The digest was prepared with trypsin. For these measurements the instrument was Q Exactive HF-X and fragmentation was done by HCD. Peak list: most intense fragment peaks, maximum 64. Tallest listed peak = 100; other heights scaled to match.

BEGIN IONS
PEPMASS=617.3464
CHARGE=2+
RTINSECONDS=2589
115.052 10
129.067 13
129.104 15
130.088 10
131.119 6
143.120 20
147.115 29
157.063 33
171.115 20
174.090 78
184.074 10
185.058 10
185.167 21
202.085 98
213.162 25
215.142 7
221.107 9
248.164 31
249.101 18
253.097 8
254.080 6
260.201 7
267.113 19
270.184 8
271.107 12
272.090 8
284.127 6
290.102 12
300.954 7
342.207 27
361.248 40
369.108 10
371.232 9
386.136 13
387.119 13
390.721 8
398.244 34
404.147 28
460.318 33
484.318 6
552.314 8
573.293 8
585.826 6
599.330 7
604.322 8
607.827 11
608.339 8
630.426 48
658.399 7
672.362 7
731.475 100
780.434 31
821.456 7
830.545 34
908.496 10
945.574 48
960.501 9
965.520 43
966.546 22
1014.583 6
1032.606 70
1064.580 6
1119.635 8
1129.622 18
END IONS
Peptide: NSSDVTGIVLTK (prob. 0.99)
Mods: none; Calculated mass: 1232.6612 Da; Intensity explained: 66%; Observed mass: 1232.678 Da; Order taken from the database: G7-I8
Explained peaks:
  129.104 y1-H2O
  130.088 y1-NH3
  143.120 GI-CO internal
  147.115 y1
  171.115 GI internal
  174.090 a2
  184.074 b2-H2O
  185.058 b2-NH3
  185.167 IV-CO internal
  202.085 b2
  213.162 IV internal
  215.142 LT internal
  248.164 y2
  270.184 GIV internal
  271.107 b3-H2O
  272.090 b3-NH3
  290.102 SSD internal
  361.248 y3
  371.232 VTGI internal
  386.136 b4-H2O
  387.119 b4-NH3
  404.147 b4
  460.318 y4
  608.339 parent-H2O²⁺
  630.426 y6
  731.475 y7
  830.545 y8
  945.574 y9
  1032.606 y10
  1119.635 y11